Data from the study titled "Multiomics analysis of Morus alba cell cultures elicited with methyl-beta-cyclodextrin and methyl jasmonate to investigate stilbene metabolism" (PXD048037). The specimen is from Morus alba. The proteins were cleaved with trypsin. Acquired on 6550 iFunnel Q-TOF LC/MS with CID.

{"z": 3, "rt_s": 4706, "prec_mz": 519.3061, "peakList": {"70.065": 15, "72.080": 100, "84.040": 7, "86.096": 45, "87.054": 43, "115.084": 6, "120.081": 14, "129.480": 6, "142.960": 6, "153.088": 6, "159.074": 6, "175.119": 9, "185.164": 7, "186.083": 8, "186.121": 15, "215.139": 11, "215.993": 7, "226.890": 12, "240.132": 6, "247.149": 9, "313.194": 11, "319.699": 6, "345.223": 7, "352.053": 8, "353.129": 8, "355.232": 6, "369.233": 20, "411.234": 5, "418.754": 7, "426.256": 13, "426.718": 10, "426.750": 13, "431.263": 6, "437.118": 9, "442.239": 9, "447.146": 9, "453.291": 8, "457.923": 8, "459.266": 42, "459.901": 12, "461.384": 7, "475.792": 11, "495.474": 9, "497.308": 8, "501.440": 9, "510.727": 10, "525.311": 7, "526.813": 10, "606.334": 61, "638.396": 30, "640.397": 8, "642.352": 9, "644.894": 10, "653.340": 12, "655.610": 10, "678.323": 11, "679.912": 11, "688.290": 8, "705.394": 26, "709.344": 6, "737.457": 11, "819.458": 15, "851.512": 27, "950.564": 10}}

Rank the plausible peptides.
SLRPALVNVFNAVR
Assignment confidence: very strong

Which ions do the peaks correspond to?
y1 at 175.119; y3 at 345.223; y4 at 459.266; y5 at 606.334; y6 at 705.394; y7 at 819.458; b5 at 525.311; b6 at 638.396; b6(2+) at 319.699; b7 at 737.457; b7(2+) at 369.233; b8 at 851.512; b8(2+) at 426.256; b9 at 950.564; b9(2+) at 475.792; y4-NH3 at 442.239; immonium P at 70.065; immonium V at 72.080; immonium L/I at 86.096; immonium N at 87.054; immonium F at 120.081

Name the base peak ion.
m/z 72.080 = immonium V; the immonium ion of valine.

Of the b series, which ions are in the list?
b5, b6, b7, b8 and b9.

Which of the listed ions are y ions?
y1, y3, y4, y5, y6 and y7.

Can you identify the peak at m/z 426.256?
At m/z 426.256 the ion is b8(2+), which denotes the first 8 residues (SLRPALVN), charge 2+.